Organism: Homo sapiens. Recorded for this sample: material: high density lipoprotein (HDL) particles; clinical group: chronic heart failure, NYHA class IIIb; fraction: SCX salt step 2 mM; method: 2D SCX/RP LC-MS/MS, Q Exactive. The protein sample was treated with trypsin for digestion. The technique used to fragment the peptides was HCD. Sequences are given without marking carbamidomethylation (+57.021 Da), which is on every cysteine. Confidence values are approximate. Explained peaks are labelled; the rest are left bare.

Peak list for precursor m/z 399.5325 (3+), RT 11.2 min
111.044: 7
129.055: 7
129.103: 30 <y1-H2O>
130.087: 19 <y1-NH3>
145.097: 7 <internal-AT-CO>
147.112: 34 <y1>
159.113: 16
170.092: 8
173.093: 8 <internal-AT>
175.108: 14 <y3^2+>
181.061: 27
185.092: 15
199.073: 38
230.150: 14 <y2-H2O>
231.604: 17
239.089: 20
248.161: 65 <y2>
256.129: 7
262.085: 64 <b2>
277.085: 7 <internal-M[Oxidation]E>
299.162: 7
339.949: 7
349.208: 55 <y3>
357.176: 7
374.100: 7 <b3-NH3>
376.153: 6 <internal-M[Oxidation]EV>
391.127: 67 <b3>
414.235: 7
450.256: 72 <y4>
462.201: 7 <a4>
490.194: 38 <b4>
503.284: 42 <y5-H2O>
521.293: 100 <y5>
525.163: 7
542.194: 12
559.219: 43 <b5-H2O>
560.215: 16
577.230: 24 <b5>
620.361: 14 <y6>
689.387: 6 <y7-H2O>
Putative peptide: NM[Oxidation]EVSVATTTK - firm
PTMs: oxidation on M2
Calculated mass: 1195.5755 Da
Precursor error: +0.2 ppm
Explained intensity: 77%
Bond coverage: 9 of 10
From protein: Apolipoprotein B-100 (APOB, P04114)
Protein positions: 3420-3430
Observed mass: 1195.576 Da
Order taken from the database: N1-M2